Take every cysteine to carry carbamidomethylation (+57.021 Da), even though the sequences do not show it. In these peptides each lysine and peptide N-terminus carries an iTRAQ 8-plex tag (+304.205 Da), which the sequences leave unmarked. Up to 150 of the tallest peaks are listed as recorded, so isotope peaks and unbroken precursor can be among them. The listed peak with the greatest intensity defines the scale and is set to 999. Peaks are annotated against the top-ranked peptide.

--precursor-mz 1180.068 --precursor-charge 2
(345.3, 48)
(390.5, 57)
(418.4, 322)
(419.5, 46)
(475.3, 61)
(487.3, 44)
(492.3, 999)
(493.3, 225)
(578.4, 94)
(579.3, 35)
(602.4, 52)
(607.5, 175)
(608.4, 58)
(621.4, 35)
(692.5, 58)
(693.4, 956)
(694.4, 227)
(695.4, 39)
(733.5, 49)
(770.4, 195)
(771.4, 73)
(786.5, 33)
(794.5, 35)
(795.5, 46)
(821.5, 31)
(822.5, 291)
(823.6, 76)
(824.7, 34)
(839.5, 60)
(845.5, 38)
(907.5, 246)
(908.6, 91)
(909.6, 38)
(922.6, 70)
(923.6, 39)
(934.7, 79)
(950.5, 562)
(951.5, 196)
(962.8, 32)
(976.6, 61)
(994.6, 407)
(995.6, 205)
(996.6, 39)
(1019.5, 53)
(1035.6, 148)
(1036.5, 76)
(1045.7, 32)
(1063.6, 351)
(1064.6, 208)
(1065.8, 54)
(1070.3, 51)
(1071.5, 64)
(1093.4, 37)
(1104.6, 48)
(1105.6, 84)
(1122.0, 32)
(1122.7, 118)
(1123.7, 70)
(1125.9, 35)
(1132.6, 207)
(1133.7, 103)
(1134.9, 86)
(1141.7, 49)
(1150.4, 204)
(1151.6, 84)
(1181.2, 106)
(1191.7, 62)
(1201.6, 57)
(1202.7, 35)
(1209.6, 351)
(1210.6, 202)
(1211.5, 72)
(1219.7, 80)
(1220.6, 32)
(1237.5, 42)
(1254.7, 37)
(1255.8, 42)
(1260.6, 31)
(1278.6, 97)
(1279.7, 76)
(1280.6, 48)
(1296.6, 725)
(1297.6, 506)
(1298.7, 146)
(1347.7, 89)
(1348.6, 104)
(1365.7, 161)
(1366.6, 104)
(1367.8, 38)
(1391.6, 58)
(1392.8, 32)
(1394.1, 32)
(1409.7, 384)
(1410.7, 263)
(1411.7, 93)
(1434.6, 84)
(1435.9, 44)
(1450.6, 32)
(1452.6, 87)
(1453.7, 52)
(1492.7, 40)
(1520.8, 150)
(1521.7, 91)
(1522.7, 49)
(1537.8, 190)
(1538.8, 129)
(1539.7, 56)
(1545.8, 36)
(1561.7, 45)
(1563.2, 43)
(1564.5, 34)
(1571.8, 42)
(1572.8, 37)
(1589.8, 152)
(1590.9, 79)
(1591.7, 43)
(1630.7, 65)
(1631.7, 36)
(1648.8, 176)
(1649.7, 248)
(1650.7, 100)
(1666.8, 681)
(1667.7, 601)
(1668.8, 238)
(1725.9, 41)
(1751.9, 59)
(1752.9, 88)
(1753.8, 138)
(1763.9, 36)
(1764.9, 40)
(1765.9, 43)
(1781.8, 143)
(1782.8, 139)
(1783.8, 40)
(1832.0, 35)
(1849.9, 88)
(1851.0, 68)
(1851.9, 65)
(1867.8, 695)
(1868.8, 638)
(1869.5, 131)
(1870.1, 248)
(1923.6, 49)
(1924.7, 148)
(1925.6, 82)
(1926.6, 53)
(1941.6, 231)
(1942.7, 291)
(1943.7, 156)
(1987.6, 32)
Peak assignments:
345.3: y3+ +GLR
492.3: y4+ +F
607.5: y5+ +D
770.4: y6+ +Y
907.5: y7+ +H
994.6: y8+ +S
1209.6: y10+ +SQ
1296.6: y11+ +S
1409.7: y12+ +L
1537.8: y13+ +Q
1666.8: y14+ +E
1781.8: y15+ +D
418.4: b1+ +L
578.4: b2+ +C
693.4: b3+ +D
822.5: b4+ +E
950.5: b5+ +Q
1063.6: b6+ +L
1150.4: b7+ +S
1237.5: b8+ +S
1365.7: b9+ +Q
1452.6: b10+ +S
1589.8: b11+ +H
1752.9: b12+ +Y
1867.8: b13+ +D
475.3: y4-NH3+
976.6: y8-H2O+
1104.6: y9-H2O+
1105.6: y9-NH3+
1191.7: y10-H2O+
1278.6: y11-H2O+
1520.8: y13-NH3+
1648.8: y14-H2O+
1649.7: y14-NH3+
1763.9: y15-H2O+
1132.6: b7-H2O+
1219.7: b8-H2O+
1347.7: b9-H2O+
1348.6: b9-NH3+
1434.6: b10-H2O+
1571.8: b11-H2O+
1849.9: b13-H2O+
794.5: a4+
922.6: a5+
1035.6: a6+
1122.7: y9+ or a7+
419.5: b1+ iso1
493.3: y4+ iso1
579.3: b2+ iso1
608.4: y5+ iso1
694.4: b3+ iso1
771.4: y6+ iso1
823.6: b4+ iso1
908.6: y7+ iso1
951.5: b5+ iso1
995.6: y8+ iso1
1064.6: b6+ iso1
1210.6: y10+ iso1
1297.6: y11+ iso1
1366.6: b9+ iso1
1410.7: y12+ iso1
1453.7: b10+ iso1
1521.7: y13-NH3+ iso1
1538.8: y13+ iso1
1590.9: b11+ iso1
1650.7: y14-NH3+ iso1
1667.7: y14+ iso1
1782.8: y15+ iso1
1868.8: b13+ iso1
Hits:
1) LCDEQLSSQSHYDFGLR | 99%
Calculated monoisotopic mass: 2358.1217 Da; Share of listed intensity explained: 74%; Bonds covered: 14 of 16; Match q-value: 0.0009; Neutral mass: 2358.121 Da; Order not shown by the fragments: G15-R17

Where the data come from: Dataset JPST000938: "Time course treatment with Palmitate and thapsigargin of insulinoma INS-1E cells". Taxon: Rattus rattus. The sample: material: INS-1E insulinoma cells; strain: INS-1E. The peptides result from digestion with trypsin. The fragmentation method was CID, and the measurements were made on LTQ Orbitrap Velos. Fragments were measured at unit resolution, so match them within 0.5 m/z.